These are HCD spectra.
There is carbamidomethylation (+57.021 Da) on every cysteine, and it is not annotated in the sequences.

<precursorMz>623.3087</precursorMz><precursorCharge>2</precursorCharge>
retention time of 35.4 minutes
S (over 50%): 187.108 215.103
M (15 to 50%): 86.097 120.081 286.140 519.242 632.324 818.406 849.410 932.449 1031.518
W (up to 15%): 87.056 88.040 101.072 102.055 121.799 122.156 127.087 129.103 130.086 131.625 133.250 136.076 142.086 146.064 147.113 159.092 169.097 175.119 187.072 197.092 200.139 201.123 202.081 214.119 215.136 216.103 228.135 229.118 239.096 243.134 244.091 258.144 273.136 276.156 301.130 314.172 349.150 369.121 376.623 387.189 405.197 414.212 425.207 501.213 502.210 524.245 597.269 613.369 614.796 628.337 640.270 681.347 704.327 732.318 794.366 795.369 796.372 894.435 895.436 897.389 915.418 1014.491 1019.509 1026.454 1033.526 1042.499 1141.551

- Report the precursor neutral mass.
  Taking the proton mass 1.00728 off the m/z and then multiplying by 2 gives 1244.603 Da.

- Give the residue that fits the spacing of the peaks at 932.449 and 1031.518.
  The distance between the peaks is 99.069, which fits the residue mass of valine (V), 99.068.

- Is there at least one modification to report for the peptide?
  None.

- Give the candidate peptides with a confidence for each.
  DVVNWLNEEK
How sure: 99%

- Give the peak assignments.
  86.10 (immonium L/I); 87.06 (immonium N); 88.04 (a1); 102.06 (immonium E); 129.10 (y1-H2O); 130.09 (y1-NH3); 147.11 (y1); 159.09 (immonium W); 187.11 (a2); 197.09 (b2-H2O); 200.14 (internal LN-CO); 214.12 (internal VN); 215.10 (b2); 228.14 (internal LN); 244.09 (internal NE); 258.14 (y2-H2O); 273.14 (internal NW-CO); 276.16 (y2); 301.13 (internal NW); 314.17 (b3); 387.19 (y3-H2O); 405.20 (y3); 414.21 (internal NWL); 502.21 (y4-NH3); 519.24 (y4); 597.27 (b5-NH3); 614.80 (parent-NH3++); 632.32 (y5); 818.41 (y6); 915.42 (y7-NH3); 932.45 (y7); 1014.49 (y8-NH3); 1031.52 (y8)

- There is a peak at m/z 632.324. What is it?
  Ion: y5. m/z: 632.324. Corresponds to the last 5 residues (LNEEK), charge 1+.

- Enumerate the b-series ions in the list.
  b2 and b3.

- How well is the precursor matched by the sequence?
  Calculated m/z: 623.3091; error: -0.7 ppm.